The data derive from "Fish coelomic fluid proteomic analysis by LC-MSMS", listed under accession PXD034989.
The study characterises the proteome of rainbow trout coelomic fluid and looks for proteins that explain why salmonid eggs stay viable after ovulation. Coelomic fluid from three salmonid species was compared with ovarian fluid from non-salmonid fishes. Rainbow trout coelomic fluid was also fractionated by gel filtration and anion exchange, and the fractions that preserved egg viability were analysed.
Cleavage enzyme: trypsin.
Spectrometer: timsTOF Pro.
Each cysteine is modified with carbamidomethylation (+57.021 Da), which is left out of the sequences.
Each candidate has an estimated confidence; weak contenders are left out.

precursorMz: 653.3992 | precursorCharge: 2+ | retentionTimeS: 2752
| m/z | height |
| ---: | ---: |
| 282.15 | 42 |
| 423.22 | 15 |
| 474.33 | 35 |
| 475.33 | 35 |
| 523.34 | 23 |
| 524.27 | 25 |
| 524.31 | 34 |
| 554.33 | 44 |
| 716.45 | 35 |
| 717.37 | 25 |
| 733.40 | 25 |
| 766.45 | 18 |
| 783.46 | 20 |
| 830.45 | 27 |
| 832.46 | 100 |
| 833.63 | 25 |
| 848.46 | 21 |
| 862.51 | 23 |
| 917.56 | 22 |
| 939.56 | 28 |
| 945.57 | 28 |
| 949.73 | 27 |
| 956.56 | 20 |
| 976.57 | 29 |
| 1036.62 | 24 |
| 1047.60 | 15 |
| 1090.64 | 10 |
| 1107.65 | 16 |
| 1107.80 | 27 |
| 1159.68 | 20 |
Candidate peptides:
1. VVAPRPPDLTIK (secure)
Mods: none | Chemical formula: C60H104N16O16 | Theoretical neutral mass: 1304.7816 Da | Precursor error: +1.7 ppm | Backbone bonds with an ion: 6 of 11 | Source protein: protein-glutamine gamma-glutamyltransferase (LOC109048901, A0A8C1P2V3) | Position in protein: 606-617 | Observed mass: 1304.784 Da
Matched peaks: {"423.22": "PPDL internal", "474.33": "y4", "523.34": "b5", "524.27": "PPDLT internal", "554.33": "y10++", "783.46": "y7", "832.46": "b8", "939.56": "y8", "1036.62": "y9", "1107.65": "y10", "1159.68": "b11"}